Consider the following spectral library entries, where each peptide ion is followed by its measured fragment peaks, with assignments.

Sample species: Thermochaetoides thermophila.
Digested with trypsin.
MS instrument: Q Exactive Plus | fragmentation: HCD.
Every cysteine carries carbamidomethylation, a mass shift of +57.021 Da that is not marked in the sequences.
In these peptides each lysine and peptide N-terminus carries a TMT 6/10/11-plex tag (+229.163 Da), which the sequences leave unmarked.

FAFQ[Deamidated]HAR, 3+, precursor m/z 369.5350
- 102.055 | 0.069,
- 110.071 | 0.497 "imm. H",
- 112.086 | 0.029 "imm. R-NH3",
- 114.066 | 0.028,
- 115.086 | 0.011,
- 116.070 | 0.029,
- 120.080 | 1.000 "imm. F",
- 120.085 | 0.012,
- 149.044 | 0.016,
- 156.076 | 0.016,
- 157.108 | 0.018 "y1-H2O+",
- 158.092 | 0.089 "y1-NH3+",
- 166.061 | 0.018,
- 167.055 | 0.046,
- 173.149 | 0.022,
- 173.470 | 0.027,
- 175.118 | 0.369 "y1+",
- 176.081 | 0.012,
- 176.159 | 0.016,
- 181.108 | 0.043 "internal HA-CO",
- 186.123 | 0.015,
- 187.107 | 0.015,
- 188.159 | 0.012,
- 191.117 | 0.028 "internal AF-CO",
- 192.111 | 0.199 "y3++",
- 194.127 | 0.011,
- 209.103 | 0.101 "internal HA",
- 211.118 | 0.014,
- 219.113 | 0.014 "internal AF",
- 221.103 | 0.083,
- 227.113 | 0.015,
- 228.145 | 0.011 "y2-H2O+",
- 229.129 | 0.062 "y2-NH3+",
- 230.169 | 0.309 "cleaved tag",
- 239.113 | 0.012 "internal Q[Deamidated]H-CO",
- 246.155 | 0.441 "y2+",
- 247.626 | 0.046,
- 248.180 | 0.013,
- 249.097 | 0.135,
- 249.122 | 0.012,
- 256.139 | 0.011,
- 267.108 | 0.081 "internal Q[Deamidated]H",
- 272.191 | 0.014,
- 299.061 | 0.038,
- 305.172 | 0.018,
- 320.134 | 0.034,
- 323.182 | 0.017,
- 330.166 | 0.022 "y5++",
- 331.150 | 0.017,
- 337.160 | 0.013,
- 338.145 | 0.023 "internal Q[Deamidated]HA",
- 343.253 | 0.010,
- 348.175 | 0.027,
- 349.242 | 0.213 "a1+",
- 366.187 | 0.091 "y3-NH3+",
- 376.229 | 0.020,
- 376.254 | 0.018,
- 376.276 | 0.012,
- 377.237 | 0.703 "b1+",
- 383.214 | 0.402 "y3+",
- 404.284 | 0.021,
- 419.277 | 0.011,
- 420.279 | 0.257 "a2+",
- 433.296 | 0.018,
- 447.271 | 0.034,
- 448.274 | 0.929 "b2+",
- 477.218 | 0.025,
- 485.215 | 0.011 "internal AFQ[Deamidated]H",
- 494.245 | 0.125 "y4-H2O+",
- 512.256 | 0.186 "y4+",
- 567.348 | 0.174 "a3+",
- 594.341 | 0.016,
- 595.343 | 0.246 "b3+",
- 659.324 | 0.078 "y5+",
- 696.391 | 0.058 "a4+",
- 713.344 | 0.011,
- 724.385 | 0.081 "b4+",
- 730.361 | 0.065 "y6+"
Certainty: confident, 99%

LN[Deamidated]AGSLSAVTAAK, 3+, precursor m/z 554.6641
- 110.071 | 0.022,
- 120.081 | 0.045,
- 136.075 | 0.045,
- 143.118 | 0.033,
- 145.097 | 0.083 "internal TA-CO",
- 159.076 | 0.025 "internal SA",
- 173.092 | 0.078 "internal TA",
- 173.128 | 0.031 "internal SL-CO",
- 173.472 | 0.021,
- 175.118 | 0.050,
- 183.112 | 0.105 "internal SL-H2O",
- 201.123 | 0.066 "internal SL",
- 230.169 | 0.218 "cleaved tag",
- 248.180 | 0.061,
- 254.149 | 0.068,
- 255.143 | 0.039,
- 266.691 | 0.069,
- 270.144 | 0.036,
- 272.157 | 0.021,
- 289.207 | 0.019,
- 310.202 | 0.021 "y4++",
- 317.201 | 0.050,
- 323.189 | 0.020,
- 327.165 | 0.025,
- 328.183 | 0.023,
- 337.188 | 0.050,
- 341.181 | 0.026,
- 343.253 | 0.057 "b1+",
- 350.730 | 0.023 "y5-H2O++",
- 365.238 | 0.023,
- 370.727 | 0.022,
- 375.271 | 0.021,
- 376.275 | 0.489 "y1+",
- 384.726 | 0.052,
- 393.730 | 0.042,
- 419.236 | 0.101,
- 428.241 | 0.409,
- 437.246 | 0.129,
- 446.308 | 0.037,
- 447.312 | 0.983 "y2+",
- 449.762 | 0.031,
- 458.280 | 0.234 "b2+",
- 463.759 | 0.123,
- 468.264 | 0.038,
- 472.765 | 0.019,
- 473.327 | 0.021,
- 476.281 | 0.024,
- 489.358 | 0.019,
- 503.817 | 0.024,
- 517.346 | 0.028,
- 518.349 | 0.634 "y3+",
- 529.317 | 0.091 "b3+",
- 533.844 | 0.051,
- 546.379 | 0.023,
- 548.658 | 0.025 "parent-H2O+++",
- 557.811 | 0.077,
- 563.817 | 0.032,
- 572.822 | 0.062,
- 581.347 | 0.031,
- 586.338 | 0.154 "b4+",
- 601.387 | 0.030 "y4-H2O+",
- 614.353 | 0.103,
- 618.396 | 0.058,
- 619.396 | 1.000 "y4+",
- 629.379 | 0.019,
- 645.374 | 0.025 "a5+",
- 652.365 | 0.045,
- 655.360 | 0.197 "b5-H2O+",
- 672.366 | 0.023,
- 673.370 | 0.471 "b5+",
- 690.398 | 0.023,
- 691.398 | 0.041,
- 695.886 | 0.076,
- 700.456 | 0.031 "y5-H2O+",
- 716.885 | 0.023,
- 718.465 | 0.167 "y5+",
- 752.405 | 0.054,
- 752.904 | 0.136,
- 753.405 | 0.145,
- 758.459 | 0.049 "a6+",
- 768.452 | 0.029,
- 786.455 | 0.241 "b6+",
- 789.505 | 0.034 "y6+",
- 791.485 | 0.076,
- 804.482 | 0.019,
- 845.489 | 0.025 "a7+",
- 854.464 | 0.019,
- 855.476 | 0.407 "b7-H2O+",
- 873.486 | 0.257 "b7+",
- 876.537 | 0.027 "y7+",
- 916.527 | 0.078 "a8+",
- 926.513 | 0.131 "b8-H2O+",
- 943.519 | 0.024,
- 944.523 | 0.625 "b8+",
- 949.525 | 0.024,
- 950.531 | 0.029,
- 951.529 | 0.035,
- 952.529 | 0.036,
- 953.546 | 0.020,
- 1043.591 | 0.092 "b9+"
Certainty: confident, 99%

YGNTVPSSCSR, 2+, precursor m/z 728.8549
- 110.071 | 0.115,
- 138.055 | 0.250,
- 145.049 | 0.096,
- 163.059 | 0.080,
- 168.065 | 0.080,
- 173.149 | 0.090,
- 173.469 | 0.531,
- 175.118 | 0.400 "y1+",
- 176.159 | 0.060,
- 186.075 | 0.062,
- 204.085 | 0.152,
- 230.169 | 0.775 "cleaved tag",
- 245.124 | 0.068 "y2-NH3+",
- 248.068 | 0.064,
- 248.180 | 0.855,
- 365.237 | 0.143 "a1+",
- 367.227 | 0.133,
- 371.668 | 0.133,
- 375.196 | 0.205,
- 385.666 | 0.188,
- 392.222 | 0.228,
- 393.232 | 0.280 "b1+",
- 397.969 | 0.062,
- 397.999 | 0.070,
- 413.186 | 0.099,
- 413.223 | 0.128,
- 414.177 | 0.154,
- 422.193 | 0.095,
- 427.184 | 0.157,
- 436.190 | 0.303,
- 450.253 | 0.102 "b2+",
- 462.722 | 0.110,
- 466.295 | 0.096,
- 473.326 | 0.066,
- 476.719 | 0.144,
- 485.724 | 0.067,
- 529.306 | 0.079,
- 536.213 | 0.085,
- 550.246 | 0.340,
- 554.274 | 0.351,
- 564.295 | 0.108 "b3+",
- 579.380 | 0.085,
- 585.766 | 0.065,
- 604.788 | 0.071,
- 605.843 | 0.080,
- 619.310 | 0.070,
- 619.812 | 0.120,
- 633.265 | 0.180,
- 637.347 | 0.104 "a4+",
- 665.343 | 0.521 "b4+",
- 675.859 | 0.094,
- 676.270 | 0.276 "y6-NH3+",
- 676.365 | 0.098,
- 678.447 | 0.128,
- 683.348 | 0.109,
- 683.850 | 0.138,
- 693.295 | 0.570 "y6+",
- 706.841 | 0.126,
- 710.407 | 0.253,
- 713.847 | 0.120,
- 716.328 | 0.115,
- 719.847 | 0.419 "parent-H2O++",
- 720.345 | 0.486 "parent-NH3++",
- 720.913 | 0.063,
- 736.416 | 0.185 "a5+",
- 746.401 | 0.151 "b5-H2O+",
- 753.919 | 0.058,
- 754.420 | 0.110,
- 764.412 | 0.799 "b5+",
- 765.483 | 0.094,
- 770.326 | 0.162,
- 792.362 | 0.142 "y7+",
- 843.918 | 0.089,
- 852.428 | 0.118,
- 859.997 | 0.071,
- 874.434 | 0.058,
- 878.377 | 0.091,
- 893.409 | 0.125 "y8+",
- 910.033 | 0.063,
- 929.579 | 0.099,
- 948.493 | 0.076 "b7+",
- 953.967 | 0.151,
- 954.471 | 0.400,
- 1007.450 | 0.111 "y9+",
- 1014.071 | 0.115,
- 1016.081 | 0.084,
- 1045.621 | 0.171,
- 1064.474 | 0.522 "y10+",
- 1081.559 | 0.183,
- 1195.561 | 0.065 "b9+",
- 1208.570 | 0.215,
- 1210.666 | 0.113,
- 1225.695 | 0.064,
- 1227.537 | 0.191,
- 1281.569 | 0.101,
- 1283.589 | 0.093,
- 1284.550 | 0.074,
- 1298.584 | 0.325,
- 1299.574 | 1.000,
- 1302.583 | 0.583
Certainty: confident, 99%

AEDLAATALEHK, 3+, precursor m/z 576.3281
- 110.071 | 0.192 "imm. H",
- 120.080 | 0.022,
- 145.097 | 0.029 "internal AT-CO",
- 155.081 | 0.085 "internal AT-H2O",
- 156.076 | 0.021,
- 157.133 | 0.029 "internal LA-CO",
- 173.092 | 0.048 "internal AT",
- 173.463 | 0.032,
- 173.472 | 0.032,
- 175.119 | 0.029,
- 185.128 | 0.035 "internal LA",
- 221.102 | 0.024,
- 226.118 | 0.092,
- 230.170 | 0.280 "cleaved tag",
- 243.134 | 0.028 "internal LE",
- 248.180 | 0.024,
- 249.098 | 0.035 "internal EH-H2O",
- 256.669 | 0.024,
- 257.170 | 0.569 "y2++",
- 266.691 | 0.039,
- 267.108 | 0.034 "internal EH",
- 286.176 | 0.019 "internal TAL",
- 301.206 | 0.025 "b1+",
- 312.686 | 0.201 "y3-H2O++",
- 321.691 | 0.131 "y3++",
- 329.683 | 0.040,
- 330.269 | 0.031,
- 343.254 | 0.020,
- 364.208 | 0.030,
- 365.201 | 0.214,
- 375.272 | 0.036,
- 376.275 | 0.711 "y1+",
- 378.233 | 0.151 "y4++",
- 400.720 | 0.134,
- 413.752 | 0.089 "y5++",
- 428.239 | 0.035,
- 429.229 | 0.028,
- 430.248 | 0.043 "b2+",
- 442.238 | 0.488,
- 451.244 | 0.152,
- 463.759 | 0.057,
- 464.276 | 0.083 "y6++",
- 477.757 | 0.230,
- 493.285 | 0.038,
- 495.323 | 0.026 "y2-H2O+",
- 499.340 | 0.019,
- 499.794 | 0.043 "y7++",
- 510.796 | 0.029,
- 512.292 | 0.054,
- 512.331 | 0.043,
- 513.333 | 1.000 "y2+",
- 544.270 | 0.026,
- 545.276 | 0.417 "b3+",
- 570.325 | 0.119 "parent-H2O+++",
- 590.347 | 0.029,
- 612.330 | 0.020,
- 624.365 | 0.171 "y3-H2O+",
- 641.375 | 0.033,
- 642.376 | 0.731 "y3+",
- 652.360 | 0.021,
- 657.359 | 0.031,
- 658.360 | 0.695 "b4+",
- 668.873 | 0.031,
- 676.355 | 0.037 "b11++",
- 685.355 | 0.029,
- 685.860 | 0.030,
- 701.403 | 0.045 "a5+",
- 706.396 | 0.051,
- 711.386 | 0.021 "b5-H2O+",
- 719.443 | 0.020,
- 728.395 | 0.039,
- 729.397 | 0.878 "b5+",
- 737.450 | 0.027 "y4-H2O+",
- 750.407 | 0.029,
- 755.460 | 0.427 "y4+",
- 772.440 | 0.038 "a6+",
- 776.916 | 0.021,
- 777.421 | 0.035,
- 777.923 | 0.037,
- 784.928 | 0.031,
- 785.426 | 0.113,
- 785.926 | 0.138,
- 786.426 | 0.211,
- 799.432 | 0.026,
- 800.434 | 0.639 "b6+",
- 808.488 | 0.024 "y5-H2O+",
- 826.497 | 0.236 "y5+",
- 857.451 | 0.054,
- 873.486 | 0.039 "a7+",
- 883.470 | 0.290 "b7-H2O+",
- 901.481 | 0.288 "b7+",
- 927.545 | 0.136 "y6+",
- 928.490 | 0.021,
- 944.526 | 0.025 "a8+",
- 954.507 | 0.197 "b8-H2O+",
- 972.518 | 0.339 "b8+",
- 998.582 | 0.062 "y7+",
- 1069.621 | 0.030 "y8+",
- 1085.602 | 0.121 "b9+",
- 1214.643 | 0.177 "b10+"
Certainty: confident, 99%